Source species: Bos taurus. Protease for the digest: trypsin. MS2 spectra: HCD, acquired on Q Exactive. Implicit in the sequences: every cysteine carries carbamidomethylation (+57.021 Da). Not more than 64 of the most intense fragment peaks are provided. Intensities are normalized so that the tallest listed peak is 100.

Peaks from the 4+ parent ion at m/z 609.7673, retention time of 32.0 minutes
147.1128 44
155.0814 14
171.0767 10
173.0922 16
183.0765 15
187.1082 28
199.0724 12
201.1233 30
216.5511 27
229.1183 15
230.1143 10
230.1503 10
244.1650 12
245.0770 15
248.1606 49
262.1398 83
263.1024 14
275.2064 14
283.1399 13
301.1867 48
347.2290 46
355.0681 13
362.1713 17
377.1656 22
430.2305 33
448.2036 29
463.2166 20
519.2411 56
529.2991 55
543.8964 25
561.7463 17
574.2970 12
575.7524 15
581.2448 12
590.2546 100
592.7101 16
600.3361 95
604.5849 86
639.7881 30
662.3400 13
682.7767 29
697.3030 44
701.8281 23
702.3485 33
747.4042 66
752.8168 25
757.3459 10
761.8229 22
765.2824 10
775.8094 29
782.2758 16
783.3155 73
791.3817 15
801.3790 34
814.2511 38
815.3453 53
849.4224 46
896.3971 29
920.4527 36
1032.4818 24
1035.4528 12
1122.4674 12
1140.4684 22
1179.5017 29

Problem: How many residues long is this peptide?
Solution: Peptide length = 21 residues.

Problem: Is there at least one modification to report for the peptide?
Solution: No, none to report.

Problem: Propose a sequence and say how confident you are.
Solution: ESDDKPEIEDVGSDEEEEEKK
ID confidence: near certain, 99%
Other possibilities: none close

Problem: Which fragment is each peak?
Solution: y1+ = 147.1128 | b2-H2O+ = 199.0724 | y2+ = 275.2064 | y9++ = 561.7463 | y10-H2O++ = 581.2448 | y10++ = 590.2546 | y11++ = 639.7881 | y5+ = 662.3400 | y12++ = 697.3030 | y13-H2O++ = 752.8168 | y13++ = 761.8229 | b7-H2O+ = 783.3155 | y6+ = 791.3817 | b8-H2O+ = 896.3971 | y8+ = 1035.4528 | y9+ = 1122.4674 | b10-H2O+ = 1140.4684 | y10+ = 1179.5017

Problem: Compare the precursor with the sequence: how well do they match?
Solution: Error in ppm: +2.2 (calculated m/z 609.7660).

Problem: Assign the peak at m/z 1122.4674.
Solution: Ion y9+ is the peak at m/z 1122.4674: the last 9 residues (SDEEEEEKK), charge 1+.